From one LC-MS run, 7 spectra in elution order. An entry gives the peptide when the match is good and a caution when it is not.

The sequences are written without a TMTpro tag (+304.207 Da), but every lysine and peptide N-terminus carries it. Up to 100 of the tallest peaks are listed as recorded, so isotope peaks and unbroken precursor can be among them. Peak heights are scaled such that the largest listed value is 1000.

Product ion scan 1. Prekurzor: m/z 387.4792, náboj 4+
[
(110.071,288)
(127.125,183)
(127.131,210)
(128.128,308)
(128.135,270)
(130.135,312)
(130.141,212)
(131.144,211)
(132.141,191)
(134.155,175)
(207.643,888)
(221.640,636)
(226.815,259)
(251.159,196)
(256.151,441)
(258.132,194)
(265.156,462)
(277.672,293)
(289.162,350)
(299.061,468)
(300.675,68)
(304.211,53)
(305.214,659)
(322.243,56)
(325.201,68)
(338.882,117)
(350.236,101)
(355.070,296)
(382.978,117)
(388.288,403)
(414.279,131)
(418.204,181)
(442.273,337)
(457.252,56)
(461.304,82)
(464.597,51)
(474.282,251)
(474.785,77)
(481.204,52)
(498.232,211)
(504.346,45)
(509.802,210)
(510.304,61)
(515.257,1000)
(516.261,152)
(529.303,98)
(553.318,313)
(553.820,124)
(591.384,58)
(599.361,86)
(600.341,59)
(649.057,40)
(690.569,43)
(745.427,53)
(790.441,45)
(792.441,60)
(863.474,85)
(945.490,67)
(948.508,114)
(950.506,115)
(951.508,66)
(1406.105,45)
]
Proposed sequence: HSAKPENR [0.99]
Precursor mass error: +0.3 ppm
Intensity explained: 66%
Specificity: one end was not made by the enzyme
What each peak is:
- H immonium, 110.071
- reporter ion, 127.125
- reporter ion, 127.131
- reporter ion, 128.128
- reporter ion, 128.135
- reporter ion, 130.135
- reporter ion, 130.141
- reporter ion, 131.144
- reporter ion, 132.141
- reporter ion, 134.155
- b1²⁺, 221.640
- b2-H2O²⁺, 256.151
- y4²⁺, 258.132
- b2²⁺, 265.156
- y2, 289.162
- b3²⁺, 300.675
- intact tag, 305.214
- prec-H2O⁴⁺, 382.978
- a1, 414.279
- y3, 418.204
- b1, 442.273
- y5²⁺, 474.282
- y5²⁺ 13C, 474.785
- y4-NH3, 498.232
- internal AK, 504.346
- y6²⁺, 509.802
- y6²⁺ 13C, 510.304
- y4, 515.257
- y4 13C, 516.261
- b2, 529.303
- y7²⁺, 553.318
- y7²⁺ 13C, 553.820
- b3, 600.341

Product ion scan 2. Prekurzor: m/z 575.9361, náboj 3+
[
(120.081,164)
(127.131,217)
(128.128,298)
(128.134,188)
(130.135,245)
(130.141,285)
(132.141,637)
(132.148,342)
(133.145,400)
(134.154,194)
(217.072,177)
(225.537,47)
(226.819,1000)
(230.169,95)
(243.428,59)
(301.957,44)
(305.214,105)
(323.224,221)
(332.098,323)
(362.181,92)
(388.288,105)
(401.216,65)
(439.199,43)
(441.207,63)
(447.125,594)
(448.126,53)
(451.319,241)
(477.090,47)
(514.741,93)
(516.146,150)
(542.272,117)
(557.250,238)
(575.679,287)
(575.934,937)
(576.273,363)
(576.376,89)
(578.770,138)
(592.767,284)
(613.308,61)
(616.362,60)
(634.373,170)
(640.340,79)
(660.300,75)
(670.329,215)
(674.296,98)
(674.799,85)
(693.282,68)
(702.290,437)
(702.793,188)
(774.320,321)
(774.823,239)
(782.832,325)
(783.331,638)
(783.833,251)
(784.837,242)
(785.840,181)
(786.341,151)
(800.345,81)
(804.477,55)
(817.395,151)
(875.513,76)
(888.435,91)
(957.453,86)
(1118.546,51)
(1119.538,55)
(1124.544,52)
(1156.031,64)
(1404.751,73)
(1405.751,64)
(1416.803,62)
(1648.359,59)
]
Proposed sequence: HGDDSAFGAYFGR plus a sodium ion in place of a proton (+21.982 Da), site not determined [0.90]
What each peak is:
- F immonium, 120.081
- reporter ion, 127.131
- reporter ion, 128.128
- reporter ion, 128.134
- reporter ion, 130.135
- reporter ion, 130.141
- reporter ion, 132.141
- reporter ion, 132.148
- reporter ion, 133.145
- reporter ion, 134.154
- intact tag, 305.214
- y3-NH3, 362.181
- y4, 542.272
- b8²⁺, 557.250
- prec³⁺, 575.934
- prec³⁺ 13C, 576.273
- b9²⁺, 592.767
- y5, 613.308
- y6, 670.329
- b10²⁺, 674.296
- b10²⁺ 13C, 674.799
- y7, 817.395
- y8, 888.435
- y9-H2O, 957.453

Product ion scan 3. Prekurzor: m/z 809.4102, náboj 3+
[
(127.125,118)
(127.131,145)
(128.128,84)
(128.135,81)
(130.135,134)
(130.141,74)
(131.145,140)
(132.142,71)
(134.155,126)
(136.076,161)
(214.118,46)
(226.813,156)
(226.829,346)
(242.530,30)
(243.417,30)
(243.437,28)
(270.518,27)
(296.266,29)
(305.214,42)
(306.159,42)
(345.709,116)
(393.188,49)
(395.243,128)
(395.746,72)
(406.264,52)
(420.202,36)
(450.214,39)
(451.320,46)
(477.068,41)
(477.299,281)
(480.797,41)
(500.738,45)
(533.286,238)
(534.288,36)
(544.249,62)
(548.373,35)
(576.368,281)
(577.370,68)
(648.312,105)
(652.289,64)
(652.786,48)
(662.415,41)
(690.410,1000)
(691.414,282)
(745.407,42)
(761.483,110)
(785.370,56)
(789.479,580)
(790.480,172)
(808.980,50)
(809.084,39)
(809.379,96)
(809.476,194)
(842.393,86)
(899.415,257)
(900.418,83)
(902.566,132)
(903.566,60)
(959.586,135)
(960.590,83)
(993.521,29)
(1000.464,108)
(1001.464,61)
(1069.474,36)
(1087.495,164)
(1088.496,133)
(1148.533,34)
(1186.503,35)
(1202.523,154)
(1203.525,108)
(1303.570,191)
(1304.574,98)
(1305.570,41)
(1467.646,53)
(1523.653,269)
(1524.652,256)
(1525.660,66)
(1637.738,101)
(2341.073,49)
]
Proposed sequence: TAVNVIGYTDSTGGHDLNMR selected as M+1 [0.99]
Intensity explained: 80%
What each peak is:
- reporter ion, 127.125
- reporter ion, 127.131
- reporter ion, 128.128
- reporter ion, 128.135
- reporter ion, 130.135
- reporter ion, 130.141
- reporter ion, 131.145
- reporter ion, 132.142
- reporter ion, 134.155
- Y immonium, 136.076
- internal VN, 214.118
- intact tag, 305.214
- y2, 306.159
- y6²⁺, 393.188
- b1, 406.264
- y3, 420.202
- y8²⁺, 450.214
- b2, 477.299
- y9²⁺, 500.738
- y4, 533.286
- y4 13C, 534.288
- y10²⁺, 544.249
- a3, 548.373
- b3, 576.368
- b3 13C, 577.370
- y5, 648.312
- y12²⁺, 652.289
- y12²⁺ 13C, 652.786
- a4, 662.415
- b4, 690.410
- b4 13C, 691.414
- a5, 761.483
- y6, 785.370
- b5, 789.479
- b5 13C, 790.480
- y7, 842.393
- y8, 899.415
- y8 13C, 900.418
- b6, 902.566
- b6 13C, 903.566
- b7, 959.586
- b7 13C, 960.590
- y9, 1000.464
- y9 13C, 1001.464
- y10-H2O, 1069.474
- y10, 1087.495
- y10 13C, 1088.496
- y11, 1202.523
- y11 13C, 1203.525
- y12, 1303.570
- y12 13C, 1304.574
- y12 13C2, 1305.570
- y14, 1523.653
- y14 13C, 1524.652
- y14 13C2, 1525.660

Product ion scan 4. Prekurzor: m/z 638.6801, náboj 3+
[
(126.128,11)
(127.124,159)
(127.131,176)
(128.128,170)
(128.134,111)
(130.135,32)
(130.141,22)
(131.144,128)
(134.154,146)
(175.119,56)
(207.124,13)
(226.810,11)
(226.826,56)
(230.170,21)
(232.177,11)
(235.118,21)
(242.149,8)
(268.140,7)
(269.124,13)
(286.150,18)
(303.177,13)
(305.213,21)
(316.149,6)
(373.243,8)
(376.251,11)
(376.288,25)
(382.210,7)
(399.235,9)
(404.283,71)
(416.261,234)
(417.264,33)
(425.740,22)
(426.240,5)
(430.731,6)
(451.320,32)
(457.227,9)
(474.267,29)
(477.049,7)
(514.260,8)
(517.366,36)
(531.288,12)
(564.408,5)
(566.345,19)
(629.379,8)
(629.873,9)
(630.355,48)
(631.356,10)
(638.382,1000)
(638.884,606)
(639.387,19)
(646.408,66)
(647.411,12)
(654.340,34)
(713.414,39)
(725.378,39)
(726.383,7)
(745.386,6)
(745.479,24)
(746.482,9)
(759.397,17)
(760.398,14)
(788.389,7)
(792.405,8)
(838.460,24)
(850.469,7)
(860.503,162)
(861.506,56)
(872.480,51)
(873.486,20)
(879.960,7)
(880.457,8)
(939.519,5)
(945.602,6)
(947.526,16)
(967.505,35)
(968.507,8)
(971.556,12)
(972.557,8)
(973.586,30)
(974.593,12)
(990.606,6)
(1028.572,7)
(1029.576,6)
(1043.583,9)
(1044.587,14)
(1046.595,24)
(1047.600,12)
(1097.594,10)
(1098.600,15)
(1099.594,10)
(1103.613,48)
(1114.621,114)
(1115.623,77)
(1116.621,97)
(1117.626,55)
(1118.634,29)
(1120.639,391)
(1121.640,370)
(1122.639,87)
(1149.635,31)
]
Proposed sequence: AYDALEPHFDK [0.90]
Precursor mass error: +0.2 ppm
Intensity explained: 23%
Specificity: one end was not made by the enzyme
What each peak is:
- reporter ion, 126.128
- reporter ion, 127.124
- reporter ion, 127.131
- reporter ion, 128.128
- reporter ion, 128.134
- reporter ion, 130.135
- reporter ion, 130.141
- reporter ion, 131.144
- reporter ion, 134.154
- intact tag, 305.213
- b1, 376.251
- y4²⁺, 425.740
- y4²⁺ 13C, 426.240
- y1, 451.320
- y5²⁺, 474.267
- y2, 566.345
- b3, 654.340
- y3, 713.414
- b4, 725.378
- b4 13C, 726.383
- b5, 838.460
- y4, 850.469
- y5, 947.526
- b6, 967.505
- b6 13C, 968.507

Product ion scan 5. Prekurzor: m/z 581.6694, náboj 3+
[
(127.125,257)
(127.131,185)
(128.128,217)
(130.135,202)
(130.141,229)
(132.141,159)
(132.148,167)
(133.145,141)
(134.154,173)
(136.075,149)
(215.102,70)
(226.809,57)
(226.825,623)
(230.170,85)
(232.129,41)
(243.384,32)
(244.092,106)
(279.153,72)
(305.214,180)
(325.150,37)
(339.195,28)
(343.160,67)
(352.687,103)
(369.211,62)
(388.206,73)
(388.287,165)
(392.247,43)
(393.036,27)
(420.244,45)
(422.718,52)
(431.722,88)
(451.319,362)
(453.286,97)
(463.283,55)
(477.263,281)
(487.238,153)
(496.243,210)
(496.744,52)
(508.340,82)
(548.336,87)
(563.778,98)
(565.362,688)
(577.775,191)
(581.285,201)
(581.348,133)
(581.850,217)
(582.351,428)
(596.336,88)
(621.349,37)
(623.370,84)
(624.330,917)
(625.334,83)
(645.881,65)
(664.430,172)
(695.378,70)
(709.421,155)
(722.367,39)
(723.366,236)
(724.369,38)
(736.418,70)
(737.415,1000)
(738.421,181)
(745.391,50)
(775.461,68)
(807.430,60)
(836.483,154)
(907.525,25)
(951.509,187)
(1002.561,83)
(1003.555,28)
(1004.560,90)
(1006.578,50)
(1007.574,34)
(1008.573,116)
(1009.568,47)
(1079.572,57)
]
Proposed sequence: GDFIVN[+0.9840]QVNK [0.98]
Precursor mass error: +0.2 ppm
Intensity explained: 58%
What each peak is:
- reporter ion, 127.125
- reporter ion, 127.131
- reporter ion, 128.128
- reporter ion, 130.135
- reporter ion, 130.141
- reporter ion, 132.141
- reporter ion, 132.148
- reporter ion, 133.145
- reporter ion, 134.154
- internal VN[+0.9840], 215.102
- internal N[+0.9840]Q, 244.092
- intact tag, 305.214
- internal VN[+0.9840]Q, 343.160
- y1, 451.319
- b2, 477.263
- y2-NH3, 548.336
- y2, 565.362
- a3, 596.336
- b3, 624.330
- b3 13C, 625.334
- y3, 664.430
- a4, 709.421
- b4, 737.415
- b4 13C, 738.421
- y4-NH3, 775.461
- b5, 836.483
- b6, 951.509
- y6, 1006.578
- y6 13C, 1007.574
- b7, 1079.572

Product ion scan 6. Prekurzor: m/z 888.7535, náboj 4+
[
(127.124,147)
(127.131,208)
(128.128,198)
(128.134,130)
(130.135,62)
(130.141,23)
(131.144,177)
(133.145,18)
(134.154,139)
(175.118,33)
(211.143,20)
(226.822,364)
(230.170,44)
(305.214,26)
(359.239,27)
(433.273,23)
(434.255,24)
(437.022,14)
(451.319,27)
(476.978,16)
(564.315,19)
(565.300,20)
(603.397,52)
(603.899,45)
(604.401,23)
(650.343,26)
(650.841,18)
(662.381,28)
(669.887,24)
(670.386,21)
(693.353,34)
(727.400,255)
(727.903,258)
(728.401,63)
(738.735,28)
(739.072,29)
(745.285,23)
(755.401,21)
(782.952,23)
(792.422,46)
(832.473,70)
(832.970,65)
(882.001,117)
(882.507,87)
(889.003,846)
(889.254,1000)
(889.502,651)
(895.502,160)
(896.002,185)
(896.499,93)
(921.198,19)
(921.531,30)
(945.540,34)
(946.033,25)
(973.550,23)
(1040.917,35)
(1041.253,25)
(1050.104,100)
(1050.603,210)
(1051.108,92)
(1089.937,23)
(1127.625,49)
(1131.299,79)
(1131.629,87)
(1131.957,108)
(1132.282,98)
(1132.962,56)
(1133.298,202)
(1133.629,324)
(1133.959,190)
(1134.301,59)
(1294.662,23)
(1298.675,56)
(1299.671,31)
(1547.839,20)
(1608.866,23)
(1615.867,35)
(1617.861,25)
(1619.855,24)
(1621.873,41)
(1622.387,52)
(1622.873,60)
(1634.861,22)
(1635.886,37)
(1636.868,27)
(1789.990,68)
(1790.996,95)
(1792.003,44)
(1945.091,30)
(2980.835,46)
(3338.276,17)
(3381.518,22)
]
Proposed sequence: Q[+0.9840]MQVGGKDPLVPEENDKTTVIALR [0.55] or QMQ[+0.9840]VGGKDPLVPEENDKTTVIALR [0.35]
The doubt is over which residue is modified.
What each peak is (first sequence):
- reporter ion, 127.124
- reporter ion, 127.131
- reporter ion, 128.128
- reporter ion, 128.134
- reporter ion, 130.135
- reporter ion, 130.141
- reporter ion, 131.144
- reporter ion, 133.145
- reporter ion, 134.154
- y1, 175.118
- intact tag, 305.214
- y3, 359.239
- b1, 434.255
- b2, 565.300
- y8²⁺, 603.397
- y8²⁺ 13C, 603.899
- y8²⁺ 13C2, 604.401
- internal NDK, 662.381
- b7²⁺, 669.887
- b7²⁺ 13C, 670.386
- b3, 693.353
- b8²⁺, 727.400
- b8²⁺ 13C, 727.903
- b8²⁺ 13C2, 728.401
- b4, 792.422
- b10²⁺, 832.473
- b10²⁺ 13C, 832.970
- b11²⁺, 882.001
- b11²⁺ 13C, 882.507
- y13²⁺, 895.502
- y13²⁺ 13C, 896.002
- y13²⁺ 13C2, 896.499
- y16²⁺, 1050.104
- y16²⁺ 13C, 1050.603
- y16²⁺ 13C2, 1051.108
- y13, 1789.990
- y13 13C, 1790.996
- y13 13C2, 1792.003

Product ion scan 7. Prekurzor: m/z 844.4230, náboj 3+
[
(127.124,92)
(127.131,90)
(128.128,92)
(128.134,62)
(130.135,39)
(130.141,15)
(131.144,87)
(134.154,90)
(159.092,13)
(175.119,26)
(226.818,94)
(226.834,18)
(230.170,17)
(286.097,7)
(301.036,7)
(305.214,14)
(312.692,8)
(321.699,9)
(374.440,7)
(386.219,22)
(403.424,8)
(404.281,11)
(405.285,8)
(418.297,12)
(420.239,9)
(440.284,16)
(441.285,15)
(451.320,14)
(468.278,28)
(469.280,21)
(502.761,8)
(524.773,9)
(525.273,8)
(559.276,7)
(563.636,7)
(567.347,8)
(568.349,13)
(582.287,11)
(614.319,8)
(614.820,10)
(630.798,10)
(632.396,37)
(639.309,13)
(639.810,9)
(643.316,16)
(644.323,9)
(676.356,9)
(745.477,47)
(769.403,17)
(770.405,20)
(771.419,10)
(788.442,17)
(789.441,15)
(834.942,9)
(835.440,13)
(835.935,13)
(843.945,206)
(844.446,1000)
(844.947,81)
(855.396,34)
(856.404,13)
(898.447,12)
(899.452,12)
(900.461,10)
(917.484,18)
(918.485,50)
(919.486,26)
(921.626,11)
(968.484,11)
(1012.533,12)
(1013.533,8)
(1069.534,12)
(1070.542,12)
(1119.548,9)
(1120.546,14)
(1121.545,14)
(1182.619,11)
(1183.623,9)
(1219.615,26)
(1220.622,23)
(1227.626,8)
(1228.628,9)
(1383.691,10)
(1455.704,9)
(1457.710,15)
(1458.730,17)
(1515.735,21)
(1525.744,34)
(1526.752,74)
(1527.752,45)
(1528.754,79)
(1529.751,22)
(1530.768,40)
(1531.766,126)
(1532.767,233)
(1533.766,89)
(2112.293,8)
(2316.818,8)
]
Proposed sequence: VHTEYNN[+0.9840]NALTLPDYFTGR selected as M+1 [0.80] or VHTEYN[+0.9840]NNALTLPDYFTGR selected as M+1 [0.05] or VHTEYNNN[+0.9840]ALTLPDYFTGR selected as M+1 [0.05]
What each peak is (first sequence):
- reporter ion, 127.124
- reporter ion, 127.131
- reporter ion, 128.128
- reporter ion, 128.134
- reporter ion, 130.135
- reporter ion, 130.141
- reporter ion, 131.144
- reporter ion, 134.154
- y1, 175.119
- intact tag, 305.214
- b3-H2O²⁺, 312.692
- b3²⁺, 321.699
- b4²⁺, 386.219
- b1, 404.281
- b6²⁺, 524.773
- b6²⁺ 13C, 525.273
- b7²⁺, 582.287
- b8-NH3²⁺, 630.798
- b8²⁺, 639.309
- b8²⁺ 13C, 639.810
- y5, 643.316
- y5 13C, 644.323
- y7, 855.396
- y7 13C, 856.404
- y8, 968.484
- y9, 1069.534
- y9 13C, 1070.542
- y10, 1182.619
- y10 13C, 1183.623

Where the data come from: The digesting enzyme was trypsin. MS/MS acquired on Orbitrap Fusion Lumos.